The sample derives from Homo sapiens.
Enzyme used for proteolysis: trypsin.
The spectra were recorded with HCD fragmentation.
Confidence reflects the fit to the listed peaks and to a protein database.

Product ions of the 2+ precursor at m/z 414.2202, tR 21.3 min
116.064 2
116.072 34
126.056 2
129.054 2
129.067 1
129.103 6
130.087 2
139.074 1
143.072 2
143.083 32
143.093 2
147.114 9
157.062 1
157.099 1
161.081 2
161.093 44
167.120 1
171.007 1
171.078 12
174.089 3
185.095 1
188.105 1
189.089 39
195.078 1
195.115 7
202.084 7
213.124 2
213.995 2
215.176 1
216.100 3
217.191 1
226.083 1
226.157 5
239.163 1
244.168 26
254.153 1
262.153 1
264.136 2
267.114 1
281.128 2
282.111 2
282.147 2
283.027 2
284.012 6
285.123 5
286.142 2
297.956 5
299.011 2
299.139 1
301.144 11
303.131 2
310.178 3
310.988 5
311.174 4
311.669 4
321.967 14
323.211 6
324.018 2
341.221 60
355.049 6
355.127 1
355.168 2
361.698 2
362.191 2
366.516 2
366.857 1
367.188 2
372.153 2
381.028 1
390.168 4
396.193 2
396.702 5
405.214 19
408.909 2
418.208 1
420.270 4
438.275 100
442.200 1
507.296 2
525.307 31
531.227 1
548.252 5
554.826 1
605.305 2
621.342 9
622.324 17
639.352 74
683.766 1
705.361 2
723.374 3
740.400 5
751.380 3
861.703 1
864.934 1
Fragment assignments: y1 at 147.114, y2 at 244.168, y3 at 341.221, y4 at 438.275, y5 at 525.307, y6 at 639.352, y7 at 740.400, b2 at 189.089, b3 at 303.131, b4 at 390.168, y1-H2O at 129.103, y1-NH3 at 130.087, y2-H2O at 226.157, y3-H2O at 323.211, y5-H2O at 507.296, y5-H2O^2 at 254.153, y6-H2O at 621.342, y6-NH3 at 622.324, y6-H2O^2 at 311.174, y6-NH3^2 at 311.669, y7-NH3 at 723.374, y7-H2O^2 at 361.698, y7-NH3^2 at 362.191, b2-H2O at 171.078, b3-H2O at 285.123, b4-H2O at 372.153, a2 at 161.093, precursor-H2O^2 at 405.214, internal-SP-CO at 157.099, internal-PP-CO at 167.120, internal-NS-CO at 174.089, internal-SP at 185.095, internal-TN-CO at 188.105, internal-PP at 195.115, internal-NS at 202.084, internal-TN at 216.100, internal-SPP-H2O at 264.136, internal-NSP-H2O at 281.128, internal-SPP at 282.147, internal-NSP at 299.139, internal-NSPP at 396.193
Top candidate: STNSPPPK, secure
Modified residues: none
Theoretical neutral mass: 826.4185 Da
Mass error: +8.9 ppm
Intensity explained: 74%
Cleavages seen: 7 of 7
Protein match: Transcription factor SOX-5 (SOX5, P35711)
Position in protein: 379-386
Taxon: Homo sapiens
Neutral mass: 826.426 Da